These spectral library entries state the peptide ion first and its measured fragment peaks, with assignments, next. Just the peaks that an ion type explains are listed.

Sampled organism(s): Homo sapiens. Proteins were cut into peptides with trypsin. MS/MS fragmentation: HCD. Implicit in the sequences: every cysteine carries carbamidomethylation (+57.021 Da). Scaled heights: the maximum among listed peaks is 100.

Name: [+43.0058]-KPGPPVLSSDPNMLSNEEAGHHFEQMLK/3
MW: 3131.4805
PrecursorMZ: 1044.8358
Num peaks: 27
252.13 27 b2-NH3
309.16 18 b3-NH3
351.20 11 int GPPV
519.29 12 y4
599.29 16 y10++
648.34 12 y5
795.41 22 y6
932.46 30 y7
936.45 23 y25+++
955.45 12 y26+++
987.80 11 y27+++
1004.50 36 b10-NH3
1021.53 33 b10
1039.15 100 parent-NH3+++
1056.48 60 y18++
1126.55 20 y9
1197.59 15 y10
1201.05 19 y21++
1215.58 14 b12-NH3
1232.63 12 b12
1257.59 18 y22++
1326.63 14 y11
1355.63 21 y24++
1432.68 18 y26++
1569.70 12 y13
1656.74 18 y14
1657.75 24 y14 isotope
Probability: 99%

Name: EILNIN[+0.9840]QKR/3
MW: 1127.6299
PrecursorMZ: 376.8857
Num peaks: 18
112.09 8 immonium R-NH3
157.11 16 y1-H2O
175.12 60 y1
207.63 15 y3-NH3++
215.14 18 a2
273.65 8 y4++
303.22 10 y2
330.20 11 y5++
378.71 9 y6-NH3++
387.22 12 y6++
413.26 9 y3-H2O
431.28 60 y3
528.29 19 y4-H2O
529.28 12 y4-NH3
546.30 100 y4
659.39 23 y5
756.41 7 y6-NH3
773.43 11 y6
Probability: 99%

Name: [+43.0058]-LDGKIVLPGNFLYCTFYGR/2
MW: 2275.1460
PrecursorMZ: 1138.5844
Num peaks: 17
175.12 3 y1
213.16 5 int IV
232.14 3 y2
326.24 3 int IVL
395.20 3 y3
440.21 10 b4-NH3
457.24 13 b4
553.30 11 b5-NH3
570.32 3 b5
652.36 12 b6-NH3
669.39 7 b6
1079.50 2 y8
1340.62 3 y10
1397.62 3 y11
1494.68 100 y12
1607.77 26 y13
1706.83 19 y14
Probability: 99%